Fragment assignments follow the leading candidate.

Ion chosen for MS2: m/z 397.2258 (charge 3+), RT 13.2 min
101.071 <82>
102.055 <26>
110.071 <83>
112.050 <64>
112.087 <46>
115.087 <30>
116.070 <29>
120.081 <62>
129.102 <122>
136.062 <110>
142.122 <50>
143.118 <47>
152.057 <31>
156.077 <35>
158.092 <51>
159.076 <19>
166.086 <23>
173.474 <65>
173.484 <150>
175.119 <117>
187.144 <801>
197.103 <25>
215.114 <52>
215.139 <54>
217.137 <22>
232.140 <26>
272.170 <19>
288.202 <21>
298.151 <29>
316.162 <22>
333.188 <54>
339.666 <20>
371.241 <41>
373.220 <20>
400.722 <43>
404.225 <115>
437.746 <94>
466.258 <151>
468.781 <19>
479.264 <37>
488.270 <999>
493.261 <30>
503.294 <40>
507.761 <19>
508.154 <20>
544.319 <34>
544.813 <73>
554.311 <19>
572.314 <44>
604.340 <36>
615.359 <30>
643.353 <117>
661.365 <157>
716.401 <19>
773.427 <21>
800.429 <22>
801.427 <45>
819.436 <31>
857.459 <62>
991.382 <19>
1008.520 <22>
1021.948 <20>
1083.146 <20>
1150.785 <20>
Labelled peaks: 488.27: y10^2; 187.14: a2; 661.37: y7; 643.35: y7-H2O; 175.12: y1; 404.23: y4; 437.75: y9^2; 544.81: y11^2; 857.46: y9-NH3; 333.19: y3; 215.14: b2; 215.11: y2-NH3; 158.09: y1-NH3; 112.09: immonium R-NH3; 400.72: y8-NH3^2; 503.29: y5; 479.26: y10-H2O^2; 604.34: y6; 232.14: y2; 800.43: y8-NH3; 316.16: y3-NH3; 159.08: int TG
Best match: TITGRGTVATGR, probability 99%
Formula: C48H88N18O17
Error: -1.6 ppm
Explained intensity: 63%
Backbone bonds with an ion: 10 of 11
Source protein: Elongation factor Tu (tuf, T0D867)
Position in protein: 220-231
Organism: Alicyclobacillus acidoterrestris

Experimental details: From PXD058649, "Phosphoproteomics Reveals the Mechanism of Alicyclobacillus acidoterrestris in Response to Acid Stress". Origin (species): Alicyclobacillus acidoterrestris. The digest was prepared with trypsin. Recorded with HCD fragmentation (instrument: Q Exactive HF).